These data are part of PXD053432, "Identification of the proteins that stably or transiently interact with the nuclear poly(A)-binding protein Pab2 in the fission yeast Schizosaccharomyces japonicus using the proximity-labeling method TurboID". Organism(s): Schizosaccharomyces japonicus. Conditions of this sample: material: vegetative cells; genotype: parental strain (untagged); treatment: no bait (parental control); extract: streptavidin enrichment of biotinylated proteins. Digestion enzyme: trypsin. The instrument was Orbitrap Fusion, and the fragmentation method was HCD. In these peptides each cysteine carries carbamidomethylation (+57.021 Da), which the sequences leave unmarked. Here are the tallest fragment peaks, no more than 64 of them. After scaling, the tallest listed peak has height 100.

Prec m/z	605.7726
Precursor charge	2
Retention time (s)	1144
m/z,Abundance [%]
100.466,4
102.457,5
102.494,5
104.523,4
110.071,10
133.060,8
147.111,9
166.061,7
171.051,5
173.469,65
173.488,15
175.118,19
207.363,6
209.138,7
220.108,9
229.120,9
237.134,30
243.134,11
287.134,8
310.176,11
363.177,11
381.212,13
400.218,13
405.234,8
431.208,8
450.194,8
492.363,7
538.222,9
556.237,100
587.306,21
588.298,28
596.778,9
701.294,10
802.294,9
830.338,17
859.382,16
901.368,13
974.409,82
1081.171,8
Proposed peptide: VHDDAYEAYK
Confidence: high, 99%
Formula: C54H75N13O19; Calculated monoisotopic mass: 1209.5302 Da; Precursor mass error: +0.4 ppm; Matched intensity: 51%; Bonds covered: 8 of 9; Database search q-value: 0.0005; Protein: Pyruvate dehydrogenase E1 component subunit alpha (pda1, B6JZG7); Order not shown by the fragments: D4-A5
Annotated peaks: 110.07 immonium H, 147.11 y1, 209.14 a2, 237.13 b2, 310.18 y2, 381.21 y3, 538.22 b5, 556.24 y9^2, 701.29 b6, 830.34 b7, 859.38 y7, 901.37 b8, 974.41 y8